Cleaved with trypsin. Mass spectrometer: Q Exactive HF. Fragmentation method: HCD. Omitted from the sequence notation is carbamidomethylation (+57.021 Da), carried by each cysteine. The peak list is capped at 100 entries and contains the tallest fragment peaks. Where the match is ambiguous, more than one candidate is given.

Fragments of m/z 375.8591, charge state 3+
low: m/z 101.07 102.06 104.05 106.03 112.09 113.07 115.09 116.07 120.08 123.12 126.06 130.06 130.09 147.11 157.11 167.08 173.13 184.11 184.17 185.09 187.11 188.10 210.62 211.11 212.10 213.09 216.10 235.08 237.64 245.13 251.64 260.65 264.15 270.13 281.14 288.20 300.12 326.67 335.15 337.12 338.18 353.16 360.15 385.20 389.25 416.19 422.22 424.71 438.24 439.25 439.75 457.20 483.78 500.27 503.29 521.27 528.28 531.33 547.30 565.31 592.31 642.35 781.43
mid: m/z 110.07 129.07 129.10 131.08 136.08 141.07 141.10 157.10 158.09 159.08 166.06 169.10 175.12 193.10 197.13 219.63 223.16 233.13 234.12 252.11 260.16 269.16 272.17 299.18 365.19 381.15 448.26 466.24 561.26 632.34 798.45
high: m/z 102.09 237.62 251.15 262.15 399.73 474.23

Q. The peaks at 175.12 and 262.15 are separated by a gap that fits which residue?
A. It works out to 87.03, which fits serine (S) (residue mass 87.03).

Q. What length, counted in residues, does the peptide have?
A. 10 residues long.

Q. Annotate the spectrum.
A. y1 175.12; y2 262.15; y4 474.23; y4^2 237.62; y5 561.26; y5^2 281.14; b2 251.15; b3 365.19; b4 466.24; b5 565.31; b6^2 326.67; y1-H2O 157.11; y1-NH3 158.09; y2-NH3 245.13; y3-NH3 360.15; y4-NH3 457.20; b5-H2O 547.30; a2 223.16; a4 438.24; internal-SP-CO 157.10; internal-SP-H2O 167.08; internal-VS-H2O 169.10; internal-SP 185.09; internal-VS 187.11; internal-NT-CO 188.10; internal-PD 213.09; internal-NT 216.10; internal-HN 252.11; internal-SPD 300.12; internal-HNT-H2O 335.15; internal-HNT 353.16; imm. H 110.07; imm. R-NH3 112.09

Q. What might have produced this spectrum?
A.
- LHNTVSPDSR (prob. 99%)

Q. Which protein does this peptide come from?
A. MIR domain-containing protein (CHLRE_16g665450v5, A0A2K3CTW4), residues 2712 to 2721.

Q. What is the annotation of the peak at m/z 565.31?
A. That peak, m/z 565.31, is b5: the first 5 residues (LHNTV), charge 1+.

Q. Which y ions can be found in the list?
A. y1, y2, y4 and y5.

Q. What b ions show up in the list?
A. b2, b3, b4, b5 and b6.